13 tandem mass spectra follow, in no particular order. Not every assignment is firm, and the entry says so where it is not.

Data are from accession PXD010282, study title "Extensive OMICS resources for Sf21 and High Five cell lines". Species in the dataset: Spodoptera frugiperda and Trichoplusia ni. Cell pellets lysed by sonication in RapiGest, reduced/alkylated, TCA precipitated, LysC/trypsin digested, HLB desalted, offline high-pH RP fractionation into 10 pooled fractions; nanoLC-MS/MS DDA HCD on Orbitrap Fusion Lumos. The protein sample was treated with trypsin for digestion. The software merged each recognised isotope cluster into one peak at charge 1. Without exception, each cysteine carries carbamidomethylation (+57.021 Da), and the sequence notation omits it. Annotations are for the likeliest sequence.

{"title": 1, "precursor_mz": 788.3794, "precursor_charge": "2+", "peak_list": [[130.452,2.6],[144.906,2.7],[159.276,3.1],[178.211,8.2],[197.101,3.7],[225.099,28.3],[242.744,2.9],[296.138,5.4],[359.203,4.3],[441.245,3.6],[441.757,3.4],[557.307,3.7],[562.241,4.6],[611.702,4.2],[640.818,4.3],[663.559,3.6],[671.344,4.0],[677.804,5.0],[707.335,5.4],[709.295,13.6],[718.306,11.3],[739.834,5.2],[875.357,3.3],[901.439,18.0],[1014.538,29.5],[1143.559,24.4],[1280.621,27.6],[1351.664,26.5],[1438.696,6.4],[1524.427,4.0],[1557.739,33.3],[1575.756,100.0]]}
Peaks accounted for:
  1575.756 prec
  1014.538 y9
  225.099 b2
  1280.621 y11
  1351.664 y12
  1143.559 y10
  901.439 y8
  1438.696 y13
  296.138 b3
  562.241 b5
  640.818 y11 2+
  359.203 y3
  671.344 y6
  197.101 a2
  557.307 y5
Matches: {"HSAHELTENPTPSR": "99%"}

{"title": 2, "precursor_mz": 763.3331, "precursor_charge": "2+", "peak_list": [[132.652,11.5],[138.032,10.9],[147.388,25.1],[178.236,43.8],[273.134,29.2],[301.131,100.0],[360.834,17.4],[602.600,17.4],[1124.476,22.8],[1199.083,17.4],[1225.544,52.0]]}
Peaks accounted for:
  301.131 b2
  1225.544 y12
  273.134 a2
  1124.476 y11
Matches: {"YHTSASGDEACSLK": "60%"}

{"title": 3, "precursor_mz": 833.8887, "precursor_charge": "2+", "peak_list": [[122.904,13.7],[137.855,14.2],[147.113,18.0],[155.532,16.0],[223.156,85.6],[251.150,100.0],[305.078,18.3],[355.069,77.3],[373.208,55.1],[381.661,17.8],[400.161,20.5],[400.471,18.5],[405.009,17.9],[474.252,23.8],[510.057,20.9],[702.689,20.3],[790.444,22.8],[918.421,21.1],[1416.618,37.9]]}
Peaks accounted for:
  251.150 b2
  223.156 a2
  373.208 y3
  1416.618 y12
  474.252 y4
  147.113 y1
Matches: {"HLANTEPDEWTPEK": "90%"}

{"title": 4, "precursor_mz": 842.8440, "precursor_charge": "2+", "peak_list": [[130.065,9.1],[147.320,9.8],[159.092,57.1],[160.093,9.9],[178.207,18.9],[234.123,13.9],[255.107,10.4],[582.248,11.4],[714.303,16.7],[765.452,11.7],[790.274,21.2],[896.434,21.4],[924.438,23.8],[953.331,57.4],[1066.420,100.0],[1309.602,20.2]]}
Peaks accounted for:
  1066.420 b10
  953.331 b9
  159.092 imm. W
  160.093 imm. W iso1
Matches: {"YPGGDCTSDIWLADD": "60%"}

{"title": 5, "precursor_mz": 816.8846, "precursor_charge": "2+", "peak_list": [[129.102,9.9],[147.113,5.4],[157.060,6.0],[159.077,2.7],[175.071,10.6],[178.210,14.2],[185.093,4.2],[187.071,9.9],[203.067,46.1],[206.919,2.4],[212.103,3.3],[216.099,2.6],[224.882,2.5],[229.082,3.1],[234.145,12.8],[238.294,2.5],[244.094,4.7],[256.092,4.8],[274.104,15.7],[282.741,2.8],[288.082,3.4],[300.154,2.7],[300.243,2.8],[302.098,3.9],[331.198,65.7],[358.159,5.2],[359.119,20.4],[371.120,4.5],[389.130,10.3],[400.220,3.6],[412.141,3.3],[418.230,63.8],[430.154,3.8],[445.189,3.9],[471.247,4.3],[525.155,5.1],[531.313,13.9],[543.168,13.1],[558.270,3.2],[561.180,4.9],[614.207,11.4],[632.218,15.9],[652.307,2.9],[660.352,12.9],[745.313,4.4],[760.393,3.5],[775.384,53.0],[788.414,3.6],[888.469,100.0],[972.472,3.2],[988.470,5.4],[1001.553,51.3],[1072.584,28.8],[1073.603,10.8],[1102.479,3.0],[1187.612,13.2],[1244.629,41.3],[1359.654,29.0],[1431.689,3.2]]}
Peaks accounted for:
  888.469 y8
  331.198 y3
  418.230 y4
  775.384 y7
  1001.553 y9
  203.067 b2
  1244.629 y12
  1359.654 y13
  1072.584 y10
  359.119 DADG internal
  632.218 b7
  274.104 b3
  531.313 y5
  1187.612 y11
  543.168 b6-H2O
  660.352 y6
  234.145 y2
  614.207 b7-H2O
  175.071 a2
  389.130 b4
  187.071 DA internal
  129.102 y1-H2O
  147.113 y1
  358.159 IDE internal
  561.180 b6
  256.092 b3-H2O
  244.094 ADG internal
  371.120 b4-H2O
  471.247 IIDE internal
  185.093 SP internal
  302.098 DAD internal
  400.220 y4-H2O
  288.082 DGD internal
  159.077 DA-CO internal
  300.154 DAI internal
Matches: {"SDADGDAIIDEISPSK": "99%"}

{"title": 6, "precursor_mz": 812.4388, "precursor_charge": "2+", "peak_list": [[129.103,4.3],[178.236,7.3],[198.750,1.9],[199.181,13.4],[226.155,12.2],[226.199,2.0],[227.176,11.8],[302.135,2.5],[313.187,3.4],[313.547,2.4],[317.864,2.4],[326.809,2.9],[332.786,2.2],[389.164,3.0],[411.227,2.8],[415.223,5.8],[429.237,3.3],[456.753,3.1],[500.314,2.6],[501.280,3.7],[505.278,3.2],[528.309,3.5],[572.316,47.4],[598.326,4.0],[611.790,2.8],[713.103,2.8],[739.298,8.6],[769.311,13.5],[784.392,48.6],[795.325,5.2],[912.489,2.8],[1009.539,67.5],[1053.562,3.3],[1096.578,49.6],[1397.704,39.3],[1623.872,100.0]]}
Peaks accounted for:
  1623.872 prec
  1009.539 y9
  1096.578 y10
  784.392 y7
  572.316 y5
  1397.704 y13
  199.181 a2
  226.155 PK internal
  227.176 b2
  598.326 y11 2+
  501.280 y4
  528.309 b5
  313.187 SPK internal
  429.237 b4
  505.278 y9 2+
  456.753 y8 2+
  389.164 SDVS internal
  411.227 b4-H2O
  912.489 y8
  302.135 SDV internal
Matches: {"LISDVSPKPDAPQTR": "99%"}

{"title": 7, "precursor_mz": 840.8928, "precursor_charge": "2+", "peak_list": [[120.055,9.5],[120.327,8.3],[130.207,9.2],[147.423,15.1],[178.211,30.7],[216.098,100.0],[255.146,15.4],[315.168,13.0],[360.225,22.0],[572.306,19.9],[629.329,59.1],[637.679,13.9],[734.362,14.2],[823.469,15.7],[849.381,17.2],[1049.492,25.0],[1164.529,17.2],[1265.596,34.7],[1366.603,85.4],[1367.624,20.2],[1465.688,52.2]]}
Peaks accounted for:
  216.098 b2
  1366.603 y12
  1465.688 y13
  1049.492 y9
  849.381 y7
  1164.529 y10
  255.146 y2-NH3
  734.362 y6
  315.168 b3
Matches: {"SQVTTDSLDMETTPR": "90%"}

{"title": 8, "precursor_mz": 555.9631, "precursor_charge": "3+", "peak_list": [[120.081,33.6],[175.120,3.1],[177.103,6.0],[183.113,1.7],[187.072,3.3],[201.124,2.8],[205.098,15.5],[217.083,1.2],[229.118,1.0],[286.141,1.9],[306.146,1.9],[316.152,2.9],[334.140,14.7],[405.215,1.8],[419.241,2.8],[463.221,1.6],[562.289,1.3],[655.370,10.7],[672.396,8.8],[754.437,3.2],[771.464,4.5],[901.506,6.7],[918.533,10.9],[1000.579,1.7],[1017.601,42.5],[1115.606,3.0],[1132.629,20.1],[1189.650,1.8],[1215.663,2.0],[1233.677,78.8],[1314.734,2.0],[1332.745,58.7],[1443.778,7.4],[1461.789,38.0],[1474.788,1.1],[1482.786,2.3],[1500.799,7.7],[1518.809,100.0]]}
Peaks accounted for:
  1518.809 y13
  1233.677 y10
  1332.745 y11
  1017.601 y8
  1461.789 y12
  120.081 imm. F
  1132.629 y9
  205.098 b2
  334.140 b3
  918.533 y7
  655.370 y5-NH3
  672.396 y5
  1500.799 y13-H2O
  1443.778 y12-H2O
  901.506 y7-NH3
  177.103 a2
  771.464 y6
  187.072 GE internal
  754.437 y6-NH3
  175.120 y1
  1115.606 y9-NH3
  316.152 VTD internal
  419.241 y3
  201.124 VT internal
  1314.734 y11-H2O
  1215.663 y10-H2O
  286.141 GEV internal
  306.146 a3
  183.113 VT-H2O internal
  1000.579 y8-NH3
  463.221 TDVF internal
  217.083 TD internal
  229.118 EV internal
Matches: {"FGEVTDVFVPRPFR": "99%"}

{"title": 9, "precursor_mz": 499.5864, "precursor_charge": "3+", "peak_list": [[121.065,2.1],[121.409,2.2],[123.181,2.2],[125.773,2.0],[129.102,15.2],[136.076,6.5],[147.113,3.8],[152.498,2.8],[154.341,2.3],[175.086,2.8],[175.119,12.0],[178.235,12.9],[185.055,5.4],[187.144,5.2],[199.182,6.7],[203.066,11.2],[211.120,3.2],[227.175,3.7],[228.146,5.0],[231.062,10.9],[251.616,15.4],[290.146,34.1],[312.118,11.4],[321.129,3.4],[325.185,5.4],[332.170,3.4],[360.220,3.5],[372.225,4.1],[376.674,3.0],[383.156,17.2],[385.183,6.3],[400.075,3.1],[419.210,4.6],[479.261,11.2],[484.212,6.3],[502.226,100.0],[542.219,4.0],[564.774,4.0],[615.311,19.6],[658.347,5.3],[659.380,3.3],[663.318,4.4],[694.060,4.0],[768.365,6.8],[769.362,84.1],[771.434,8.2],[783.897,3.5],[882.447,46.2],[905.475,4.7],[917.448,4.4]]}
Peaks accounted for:
  502.226 y4
  769.362 b7
  882.447 b8
  290.146 y2
  615.311 y5
  251.616 y4 2+
  175.119 y1
  203.066 DD-CO internal
  231.062 DD internal
  199.182 LL-CO internal
  385.183 b7 2+
  484.212 y4-H2O
  228.146 b2
  542.219 PNTND internal
  227.175 LL internal
  211.120 b2-NH3
  376.674 b7-NH3 2+
Matches: {"ARPNTNDLLPDDR": "99%"}

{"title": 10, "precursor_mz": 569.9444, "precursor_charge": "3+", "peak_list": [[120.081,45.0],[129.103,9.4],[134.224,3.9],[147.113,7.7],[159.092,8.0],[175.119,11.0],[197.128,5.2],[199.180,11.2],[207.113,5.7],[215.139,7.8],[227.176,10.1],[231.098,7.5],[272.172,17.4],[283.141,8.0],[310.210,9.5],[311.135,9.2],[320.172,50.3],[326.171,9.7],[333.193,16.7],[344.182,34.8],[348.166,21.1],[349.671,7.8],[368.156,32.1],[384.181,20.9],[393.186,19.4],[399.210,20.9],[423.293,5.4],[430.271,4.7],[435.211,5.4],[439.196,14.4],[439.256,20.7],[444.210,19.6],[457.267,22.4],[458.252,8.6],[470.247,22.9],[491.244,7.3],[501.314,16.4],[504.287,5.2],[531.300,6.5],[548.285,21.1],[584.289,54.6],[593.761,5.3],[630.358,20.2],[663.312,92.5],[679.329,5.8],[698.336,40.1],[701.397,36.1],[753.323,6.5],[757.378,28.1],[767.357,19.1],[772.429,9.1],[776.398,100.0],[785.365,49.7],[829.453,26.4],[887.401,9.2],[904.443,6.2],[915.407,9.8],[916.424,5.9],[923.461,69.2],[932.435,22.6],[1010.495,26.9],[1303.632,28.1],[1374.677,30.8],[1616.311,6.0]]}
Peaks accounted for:
  776.398 y6
  663.312 y5
  923.461 y7
  584.289 b5
  785.365 b7
  120.081 imm. F
  698.336 b6
  1010.495 y8
  470.247 b4
  932.435 b8
  548.285 y4
  384.181 b7-H2O 2+
  399.210 b3
  444.210 IDNT internal
  393.186 b7 2+
  767.357 b7-H2O
  333.193 y2
  915.407 b8-NH3
  129.103 y1-H2O
  159.092 imm. W
  349.671 b6 2+
  147.113 y1
  904.443 a8
Matches: {"RQNANNSFIDNTWK": "99%"}

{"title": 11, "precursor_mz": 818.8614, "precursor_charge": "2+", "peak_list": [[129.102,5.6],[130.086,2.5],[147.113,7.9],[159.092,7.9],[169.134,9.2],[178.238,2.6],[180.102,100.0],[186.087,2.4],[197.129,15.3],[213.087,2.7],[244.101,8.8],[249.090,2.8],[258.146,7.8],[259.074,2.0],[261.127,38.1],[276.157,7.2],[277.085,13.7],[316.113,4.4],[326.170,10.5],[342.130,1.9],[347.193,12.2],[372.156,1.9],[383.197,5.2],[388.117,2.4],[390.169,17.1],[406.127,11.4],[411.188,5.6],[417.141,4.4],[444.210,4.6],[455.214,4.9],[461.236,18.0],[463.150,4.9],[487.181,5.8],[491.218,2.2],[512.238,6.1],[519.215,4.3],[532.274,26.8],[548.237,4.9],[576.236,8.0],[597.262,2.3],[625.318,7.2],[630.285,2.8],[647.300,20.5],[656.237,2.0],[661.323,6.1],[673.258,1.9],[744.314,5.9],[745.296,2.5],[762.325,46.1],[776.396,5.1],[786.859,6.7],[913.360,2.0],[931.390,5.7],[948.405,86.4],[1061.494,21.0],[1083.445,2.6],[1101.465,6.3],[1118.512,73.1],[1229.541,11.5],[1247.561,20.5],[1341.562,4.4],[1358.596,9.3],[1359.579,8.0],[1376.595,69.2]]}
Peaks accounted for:
  948.405 y8
  1118.512 y10
  1376.595 y12
  762.325 y7
  261.127 b2
  532.274 y5
  1061.494 y9
  1247.561 y11
  647.300 y6
  461.236 y4
  390.169 b3
  197.129 b2-CH4SO
  277.085 M[Oxidation]E internal
  347.193 y3
  1229.541 y11-H2O
  406.127 M[Oxidation]EE internal
  326.170 b3-CH4SO
  1358.596 y12-H2O
  576.236 b5
  1359.579 y12-NH3
  147.113 y1
  159.092 imm. W
  258.146 y2-H2O
  625.318 b6-CH4SO
  276.157 y2
  786.859 prec-CH4SO 2+
  512.238 b5-CH4SO
  744.314 y7-H2O
  931.390 y8-NH3
  129.102 y1-H2O
  548.237 a5
  455.214 b4-CH4SO
  463.150 M[Oxidation]EEG internal
  444.210 y4-NH3
  417.141 WDD internal
  316.113 EEG internal
  519.215 b4
  249.090 M[Oxidation]E-CO internal
  130.086 y1-NH3
  745.296 y7-NH3
  388.117 M[Oxidation]EE-H2O internal
  186.087 AN internal
  491.218 a4
  259.074 M[Oxidation]E-H2O internal
  372.156 b3-H2O
Matches: {"LM[Oxidation]EEGLWDDANAEK": "99%"}

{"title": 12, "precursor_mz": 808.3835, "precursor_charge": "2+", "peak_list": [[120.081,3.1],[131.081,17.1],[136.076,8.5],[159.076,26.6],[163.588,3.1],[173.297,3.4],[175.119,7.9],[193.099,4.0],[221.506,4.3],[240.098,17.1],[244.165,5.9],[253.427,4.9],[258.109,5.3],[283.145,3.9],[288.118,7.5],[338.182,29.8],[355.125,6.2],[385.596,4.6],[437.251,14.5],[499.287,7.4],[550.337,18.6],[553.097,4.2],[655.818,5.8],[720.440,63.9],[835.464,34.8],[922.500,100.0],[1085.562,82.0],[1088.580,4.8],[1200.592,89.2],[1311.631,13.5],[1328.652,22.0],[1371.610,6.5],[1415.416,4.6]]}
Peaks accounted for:
  922.500 y8
  1200.592 y10
  1085.562 y9
  720.440 y6
  835.464 y7
  338.182 y2
  159.076 b2
  1328.652 y11
  550.337 y4
  240.098 EQ-H2O internal
  131.081 a2
  437.251 y3
  1311.631 y11-NH3
  136.076 imm. Y
  175.119 y1
  288.118 b3
  655.818 y11-H2O 2+
  258.109 EQ internal
Matches: {"SAEQDYSDGLLVYR": "99%"}

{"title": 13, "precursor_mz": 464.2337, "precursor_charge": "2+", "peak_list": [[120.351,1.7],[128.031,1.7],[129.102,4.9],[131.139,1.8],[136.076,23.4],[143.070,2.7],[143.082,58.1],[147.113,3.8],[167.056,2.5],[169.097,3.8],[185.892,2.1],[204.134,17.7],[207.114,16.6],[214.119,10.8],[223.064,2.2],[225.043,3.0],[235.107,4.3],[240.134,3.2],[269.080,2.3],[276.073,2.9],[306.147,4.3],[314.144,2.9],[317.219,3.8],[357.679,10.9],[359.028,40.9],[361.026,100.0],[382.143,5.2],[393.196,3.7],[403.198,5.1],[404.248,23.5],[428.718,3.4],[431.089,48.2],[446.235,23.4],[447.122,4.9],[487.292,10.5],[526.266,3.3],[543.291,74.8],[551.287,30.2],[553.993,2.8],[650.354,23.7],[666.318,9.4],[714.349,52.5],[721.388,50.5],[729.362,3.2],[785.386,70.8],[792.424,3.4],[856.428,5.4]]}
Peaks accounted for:
  785.386 y7
  143.082 b2
  714.349 y6
  721.388 y7-CH4SO
  551.287 y5
  650.354 y6-CH4SO
  404.248 y4
  136.076 imm. Y
  204.134 y2
  207.114 AY-CO internal
  357.679 y6 2+
  214.119 b3
  487.292 y5-CH4SO
  856.428 y8
  382.143 AYM[Oxidation] internal
  129.102 y1-H2O
  235.107 AY internal
  306.147 AAY internal
  147.113 y1
  317.219 y3
  393.196 y7 2+
  792.424 y8-CH4SO
  428.718 y8 2+
Matches: {"AAAYM[Oxidation]SLGK": "99%"}